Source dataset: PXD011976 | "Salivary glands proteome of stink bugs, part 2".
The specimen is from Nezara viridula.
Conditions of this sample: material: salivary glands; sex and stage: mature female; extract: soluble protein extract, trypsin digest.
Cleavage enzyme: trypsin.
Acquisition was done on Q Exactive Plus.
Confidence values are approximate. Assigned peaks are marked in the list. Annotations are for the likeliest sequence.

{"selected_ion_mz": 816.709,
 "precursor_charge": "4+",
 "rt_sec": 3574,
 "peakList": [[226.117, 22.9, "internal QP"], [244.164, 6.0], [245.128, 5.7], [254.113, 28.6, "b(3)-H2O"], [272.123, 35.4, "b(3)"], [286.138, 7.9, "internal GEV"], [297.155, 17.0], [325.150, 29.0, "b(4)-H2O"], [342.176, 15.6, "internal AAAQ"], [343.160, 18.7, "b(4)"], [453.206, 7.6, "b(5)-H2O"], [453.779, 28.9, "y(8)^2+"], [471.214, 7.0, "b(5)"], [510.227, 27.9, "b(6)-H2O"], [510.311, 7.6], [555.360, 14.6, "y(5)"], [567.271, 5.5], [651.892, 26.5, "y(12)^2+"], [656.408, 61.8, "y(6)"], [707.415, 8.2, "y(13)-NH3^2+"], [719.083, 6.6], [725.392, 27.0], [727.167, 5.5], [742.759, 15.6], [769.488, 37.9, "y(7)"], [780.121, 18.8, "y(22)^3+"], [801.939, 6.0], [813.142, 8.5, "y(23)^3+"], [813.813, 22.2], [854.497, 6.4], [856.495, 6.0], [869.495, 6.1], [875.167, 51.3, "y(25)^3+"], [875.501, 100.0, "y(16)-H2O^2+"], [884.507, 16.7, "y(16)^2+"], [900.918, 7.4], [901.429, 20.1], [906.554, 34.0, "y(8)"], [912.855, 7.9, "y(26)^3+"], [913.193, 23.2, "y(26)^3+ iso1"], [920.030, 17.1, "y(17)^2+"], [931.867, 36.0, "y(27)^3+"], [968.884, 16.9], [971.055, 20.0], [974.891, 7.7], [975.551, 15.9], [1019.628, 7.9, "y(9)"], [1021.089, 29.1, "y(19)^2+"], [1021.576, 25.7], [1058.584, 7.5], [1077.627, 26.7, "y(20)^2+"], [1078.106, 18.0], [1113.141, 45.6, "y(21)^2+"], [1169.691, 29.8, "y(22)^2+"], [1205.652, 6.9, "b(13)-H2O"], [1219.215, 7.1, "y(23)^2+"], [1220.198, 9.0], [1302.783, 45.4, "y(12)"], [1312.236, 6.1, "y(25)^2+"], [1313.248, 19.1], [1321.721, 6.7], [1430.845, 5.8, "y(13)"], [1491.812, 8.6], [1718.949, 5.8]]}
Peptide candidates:
#1 EAAAQGLGEVIALTTAHSLQPSVIHITGPLIR (very high)
Calculated mass: 3262.8038 Da; Explained intensity: 73%; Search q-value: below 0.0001; Organism: Nezara viridula; Measured neutral mass: 3262.807 Da